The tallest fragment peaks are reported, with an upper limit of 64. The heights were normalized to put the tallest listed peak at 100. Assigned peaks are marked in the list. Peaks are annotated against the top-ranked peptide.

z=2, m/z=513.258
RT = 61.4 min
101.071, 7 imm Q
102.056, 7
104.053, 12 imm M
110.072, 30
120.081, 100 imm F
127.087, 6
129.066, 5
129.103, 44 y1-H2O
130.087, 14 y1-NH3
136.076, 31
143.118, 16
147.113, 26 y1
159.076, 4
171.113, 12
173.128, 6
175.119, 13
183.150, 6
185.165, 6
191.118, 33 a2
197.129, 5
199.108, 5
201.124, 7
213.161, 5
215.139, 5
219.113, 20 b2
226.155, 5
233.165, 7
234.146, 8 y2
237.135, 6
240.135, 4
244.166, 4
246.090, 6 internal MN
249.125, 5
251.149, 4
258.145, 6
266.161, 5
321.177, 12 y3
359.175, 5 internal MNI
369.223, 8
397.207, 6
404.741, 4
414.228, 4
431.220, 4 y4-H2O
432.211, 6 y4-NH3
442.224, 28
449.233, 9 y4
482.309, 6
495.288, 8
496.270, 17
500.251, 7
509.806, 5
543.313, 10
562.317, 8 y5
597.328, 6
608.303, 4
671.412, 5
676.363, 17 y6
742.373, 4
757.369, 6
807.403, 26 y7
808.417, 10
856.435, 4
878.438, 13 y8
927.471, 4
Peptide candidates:
- FAMNIQSSK | 0.99
Modifications: none | Molecular formula: C44H72N12O14S | Monoisotopic mass: 1024.5012 Da | Share of listed intensity explained: 51% | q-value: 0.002 | From protein: Uncharacterized protein (DPMN_165493, A0A9D4IWG0) | Protein positions: 232-240 | Observed mass: 1024.501 Da | Specificity: one end was not made by the enzyme

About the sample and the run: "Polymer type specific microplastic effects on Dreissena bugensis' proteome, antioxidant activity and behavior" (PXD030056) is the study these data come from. Taxon: Dreissena rostriformis bugensis. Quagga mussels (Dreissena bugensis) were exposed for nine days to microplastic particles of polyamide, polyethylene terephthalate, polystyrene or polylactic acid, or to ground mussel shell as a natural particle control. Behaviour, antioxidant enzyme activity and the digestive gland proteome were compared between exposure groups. Digestive gland lysed in urea/thiourea/CHAPS buffer, sonicated, reduced, alkylated and trypsin-digested in solution; nano-LC on PepMap C18 (50 cm) with 170 min gradient; Q Exactive HF-X data-dependent acquisition, top 15. Sample conditions: material: digestive gland. The digesting enzyme was trypsin. For these measurements the instrument was Q Exactive HF-X.